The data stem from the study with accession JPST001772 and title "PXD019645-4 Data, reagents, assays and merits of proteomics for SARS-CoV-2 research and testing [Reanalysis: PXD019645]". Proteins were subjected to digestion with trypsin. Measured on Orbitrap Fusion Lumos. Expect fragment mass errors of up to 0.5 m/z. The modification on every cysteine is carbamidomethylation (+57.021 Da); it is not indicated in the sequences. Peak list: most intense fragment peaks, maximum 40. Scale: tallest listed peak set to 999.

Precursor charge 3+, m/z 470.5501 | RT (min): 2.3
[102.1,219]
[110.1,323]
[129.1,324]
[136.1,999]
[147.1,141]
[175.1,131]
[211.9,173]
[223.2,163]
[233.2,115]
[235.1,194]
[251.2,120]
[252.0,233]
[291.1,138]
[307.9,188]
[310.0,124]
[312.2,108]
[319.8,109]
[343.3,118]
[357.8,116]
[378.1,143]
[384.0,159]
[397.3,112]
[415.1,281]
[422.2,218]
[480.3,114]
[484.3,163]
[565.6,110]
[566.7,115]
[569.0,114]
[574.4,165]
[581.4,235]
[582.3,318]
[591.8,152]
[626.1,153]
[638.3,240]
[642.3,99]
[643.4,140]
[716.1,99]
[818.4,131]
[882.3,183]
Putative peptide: YNHIDESEM(+15.99)KK
ID confidence: 0.99
Other candidates: none in contention
PTMs: oxidation on M9
Monoisotopic mass: 1408.6293 Da
Precursor error: -0.6 ppm
Precursor neutral mass: 1408.628 Da
Order not shown by the fragments: Y1-N2, S7-E8, M9-K10
Fragment matches: Imm-H 110.1, y1-H2O+ 129.1, Imm-Y 136.1, y1+ 147.1, y5++ 319.8, y6++ 384.0, b3+ 415.1, y3+ 422.2, y9++ 566.7, y5+ 638.3, b5+ 643.4, y7+ 882.3